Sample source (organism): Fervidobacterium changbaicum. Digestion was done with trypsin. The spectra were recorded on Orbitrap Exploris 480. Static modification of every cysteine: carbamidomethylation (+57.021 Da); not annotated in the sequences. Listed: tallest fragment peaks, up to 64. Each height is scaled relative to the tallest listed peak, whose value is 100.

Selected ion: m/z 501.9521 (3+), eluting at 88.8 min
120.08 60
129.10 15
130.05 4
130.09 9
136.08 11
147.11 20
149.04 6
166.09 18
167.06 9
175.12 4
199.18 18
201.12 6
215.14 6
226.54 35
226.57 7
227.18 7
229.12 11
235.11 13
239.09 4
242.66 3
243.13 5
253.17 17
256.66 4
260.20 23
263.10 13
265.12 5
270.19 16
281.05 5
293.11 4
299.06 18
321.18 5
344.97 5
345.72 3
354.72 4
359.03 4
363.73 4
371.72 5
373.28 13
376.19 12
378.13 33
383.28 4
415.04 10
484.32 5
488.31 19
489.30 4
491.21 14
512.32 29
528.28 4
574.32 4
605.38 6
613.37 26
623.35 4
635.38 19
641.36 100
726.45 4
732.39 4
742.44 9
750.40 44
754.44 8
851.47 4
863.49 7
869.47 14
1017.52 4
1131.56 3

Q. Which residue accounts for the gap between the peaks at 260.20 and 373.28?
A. Gap of 113.08 observed, consistent with residue mass 113.08 for leucine or isoleucine (L/I).

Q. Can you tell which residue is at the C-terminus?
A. Lysine, written K.

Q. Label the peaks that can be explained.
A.
* 147.11 = y1
* 260.20 = y2
* 373.28 = y3
* 488.31 = y4
* 635.38 = y5
* 750.40 = y6
* 863.49 = y7
* 270.19 = b2
* 383.28 = b3
* 512.32 = b4
* 256.66 = b4²⁺
* 641.36 = b5
* 321.18 = b5²⁺
* 754.44 = b6
* 869.47 = b7
* 1131.56 = b9
* 129.10 = y1-H2O
* 130.09 = y1-NH3
* 732.39 = y6-H2O
* 253.17 = b2-NH3
* 623.35 = b5-H2O
* 851.47 = b7-H2O
* 484.32 = a4
* 613.37 = a5
* 726.45 = a6
* 199.18 = int(LL-CO)
* 201.12 = int(LD-CO)
* 215.14 = int(IE-CO)
* 227.18 = int(LL)
* 229.12 = int(LD)
* 235.11 = int(DF-CO)
* 243.13 = int(IE)
* 263.10 = int(DF)
* 376.19 = int(LDF)
* 378.13 = int(DFD)
* 491.21 = int(LDFD)
* 528.28 = int(RIEE)
* 120.08 = immonium F

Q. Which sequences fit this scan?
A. IRIEELDFDLLK [very high]